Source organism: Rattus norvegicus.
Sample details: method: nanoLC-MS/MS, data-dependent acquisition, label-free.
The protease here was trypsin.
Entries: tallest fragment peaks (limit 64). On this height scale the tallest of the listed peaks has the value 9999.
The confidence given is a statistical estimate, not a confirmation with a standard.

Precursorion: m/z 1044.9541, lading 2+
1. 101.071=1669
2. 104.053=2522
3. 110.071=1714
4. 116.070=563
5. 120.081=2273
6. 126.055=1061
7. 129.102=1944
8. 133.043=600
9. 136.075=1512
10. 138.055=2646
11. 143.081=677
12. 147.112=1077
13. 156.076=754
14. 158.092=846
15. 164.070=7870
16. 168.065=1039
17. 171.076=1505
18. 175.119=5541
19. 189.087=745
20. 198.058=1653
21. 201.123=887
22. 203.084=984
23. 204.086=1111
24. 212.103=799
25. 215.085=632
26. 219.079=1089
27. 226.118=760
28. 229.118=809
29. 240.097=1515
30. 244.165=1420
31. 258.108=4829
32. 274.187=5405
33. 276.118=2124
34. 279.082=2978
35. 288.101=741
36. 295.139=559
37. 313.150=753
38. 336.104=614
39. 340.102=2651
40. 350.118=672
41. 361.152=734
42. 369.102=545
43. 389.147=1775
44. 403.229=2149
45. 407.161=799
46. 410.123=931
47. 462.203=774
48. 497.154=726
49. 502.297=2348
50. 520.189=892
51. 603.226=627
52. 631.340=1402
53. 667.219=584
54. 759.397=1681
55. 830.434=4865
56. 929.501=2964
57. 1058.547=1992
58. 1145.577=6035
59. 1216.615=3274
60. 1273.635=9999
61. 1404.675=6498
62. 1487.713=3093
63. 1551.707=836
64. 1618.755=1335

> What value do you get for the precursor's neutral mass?
Result 2087.894 Da; calc: (m/z − 1.00728) × 2.

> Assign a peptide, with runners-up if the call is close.
TSSMMM[Oxidation]MGASEVAQEVEVR
Confidence: firm

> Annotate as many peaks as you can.
175.119 y1; 274.187 y2; 403.229 y3; 502.297 y4; 631.340 y5; 759.397 y6; 830.434 y7; 929.501 y8; 1058.547 y9; 1145.577 y10; 1216.615 y11; 1273.635 y12; 1404.675 y13; 1551.707 y14; 189.087 b2; 276.118 b3; 407.161 b4; 158.092 y1-NH3; 1487.713 y14-CH4SO; 1618.755 y15-CH4SO; 171.076 b2-H2O; 258.108 b3-H2O; 389.147 b4-H2O; 520.189 b5-H2O; 667.219 b6-H2O; 201.123 int. EV-CO; 219.079 int. SM; 229.118 int. EV; 279.082 int. MM[Oxidation]; 336.104 int. M[Oxidation]MG; 350.118 int. SMM; 410.123 int. MMM[Oxidation]; 497.154 int. SMMM[Oxidation]; 101.071 Imm-Q; 104.053 Imm-M

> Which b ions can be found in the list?
b2, b3 and b4.

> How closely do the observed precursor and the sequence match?
Referenced to the computed m/z of 1044.9571, the error is -2.8 ppm.

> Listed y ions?
y1, y2, y3, y4, y5, y6, y7, y8, y9, y10, y11, y12, y13 and y14.